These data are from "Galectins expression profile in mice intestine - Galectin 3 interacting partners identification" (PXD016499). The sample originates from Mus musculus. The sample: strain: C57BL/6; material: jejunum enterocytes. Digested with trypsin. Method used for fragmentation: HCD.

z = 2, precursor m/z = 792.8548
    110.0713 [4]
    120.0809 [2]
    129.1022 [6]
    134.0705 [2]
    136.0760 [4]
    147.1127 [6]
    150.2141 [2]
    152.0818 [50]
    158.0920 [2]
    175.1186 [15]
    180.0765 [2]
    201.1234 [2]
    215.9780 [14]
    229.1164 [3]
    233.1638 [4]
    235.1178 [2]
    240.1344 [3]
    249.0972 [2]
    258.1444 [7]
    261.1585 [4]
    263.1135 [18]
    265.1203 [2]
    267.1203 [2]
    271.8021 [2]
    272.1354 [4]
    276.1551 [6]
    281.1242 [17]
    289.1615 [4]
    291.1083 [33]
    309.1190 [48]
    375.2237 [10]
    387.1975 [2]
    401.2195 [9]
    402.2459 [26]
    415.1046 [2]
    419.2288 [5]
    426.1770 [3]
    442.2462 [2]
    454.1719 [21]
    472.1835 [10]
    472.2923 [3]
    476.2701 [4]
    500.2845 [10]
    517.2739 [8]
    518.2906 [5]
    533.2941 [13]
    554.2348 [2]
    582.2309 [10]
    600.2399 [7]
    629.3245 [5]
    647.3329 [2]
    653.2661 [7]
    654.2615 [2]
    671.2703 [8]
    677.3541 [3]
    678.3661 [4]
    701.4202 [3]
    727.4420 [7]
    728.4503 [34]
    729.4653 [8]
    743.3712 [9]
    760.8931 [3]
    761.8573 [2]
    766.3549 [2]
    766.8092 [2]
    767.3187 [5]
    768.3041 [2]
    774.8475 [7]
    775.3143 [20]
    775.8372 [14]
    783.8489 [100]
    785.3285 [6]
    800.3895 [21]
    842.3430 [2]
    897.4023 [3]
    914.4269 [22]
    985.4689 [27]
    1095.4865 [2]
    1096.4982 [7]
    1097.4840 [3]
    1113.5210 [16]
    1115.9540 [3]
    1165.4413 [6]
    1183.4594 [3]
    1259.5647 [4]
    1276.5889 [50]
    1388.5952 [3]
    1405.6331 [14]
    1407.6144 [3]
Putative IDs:
- (ac)-HEYQANGPEDLNR, strong
PTMs: acetylation on the N-terminus | Molecular formula: C66H97N21O25 | Theoretical neutral mass: 1583.6964 Da | Precursor error: -0.9 ppm | Matched intensity: 64% | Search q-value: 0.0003 | From protein: Destrin (Dstn, Q9R0P5) | Taxon: Mus musculus | Order taken from the database: P8-E9
What each peak is:
110.0713 Imm-H
136.0760 Imm-Y
152.0818 a1
158.0920 y1-NH3
175.1186 y1
180.0765 b1
201.1234 int(DL-CO)
229.1164 int(DL)
272.1354 y2-NH3
281.1242 a2
289.1615 y2
291.1083 b2-H2O
309.1190 b2
402.2459 y3
454.1719 b3-H2O
472.1835 b3
517.2739 y4
582.2309 b4-H2O
600.2399 b4
653.2661 b5-H2O
743.3712 y6
783.8489 prec-H2O 2+
800.3895 y7
842.3430 b7
897.4023 y8-NH3
914.4269 y8
985.4689 y9
1096.4982 y10-NH3
1113.5210 y10
1183.4594 b10
1259.5647 y11-NH3
1276.5889 y11
1388.5952 y12-NH3
1405.6331 y12